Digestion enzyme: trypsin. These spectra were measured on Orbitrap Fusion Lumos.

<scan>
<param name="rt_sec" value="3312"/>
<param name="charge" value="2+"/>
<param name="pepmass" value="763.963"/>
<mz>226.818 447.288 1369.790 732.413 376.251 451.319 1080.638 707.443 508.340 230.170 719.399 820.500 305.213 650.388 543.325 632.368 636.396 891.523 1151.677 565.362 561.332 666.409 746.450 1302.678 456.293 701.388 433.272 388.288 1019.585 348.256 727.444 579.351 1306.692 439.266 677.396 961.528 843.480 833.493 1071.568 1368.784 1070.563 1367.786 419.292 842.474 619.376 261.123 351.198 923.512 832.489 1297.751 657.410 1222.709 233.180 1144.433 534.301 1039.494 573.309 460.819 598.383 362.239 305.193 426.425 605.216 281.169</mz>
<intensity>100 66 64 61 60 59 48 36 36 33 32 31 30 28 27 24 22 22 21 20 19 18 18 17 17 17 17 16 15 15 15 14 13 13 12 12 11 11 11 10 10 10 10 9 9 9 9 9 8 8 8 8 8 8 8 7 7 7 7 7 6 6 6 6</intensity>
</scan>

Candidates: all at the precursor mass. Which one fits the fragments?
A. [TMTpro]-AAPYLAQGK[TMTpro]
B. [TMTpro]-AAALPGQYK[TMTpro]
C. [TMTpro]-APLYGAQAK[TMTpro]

A, [TMTpro]-AAPYLAQGK[TMTpro]. b and y ion matches: 11 for A, 5 for B and 3 for C.

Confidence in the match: 99%
Ions assigned: whole tag 305.213; a1 348.256; b1 376.251; a2 419.292; b2 447.288; y1 451.319; y2 508.340; y3-NH3 619.376; y3 636.396; y4 707.443; b5 820.500; b6 891.523; b7 1019.585; y7 1080.638; y8 1151.677
Probably co-isolated: [TMTpro]-QQASLEEQNNDALSPAIR, charge 3, m/z 763.40; its peaks: y4 456.293; y5 543.325; b2 561.332; b3 632.368; b4 719.399; y7 727.444; b5 832.489; y8 842.474; b6 961.528; y10 1070.563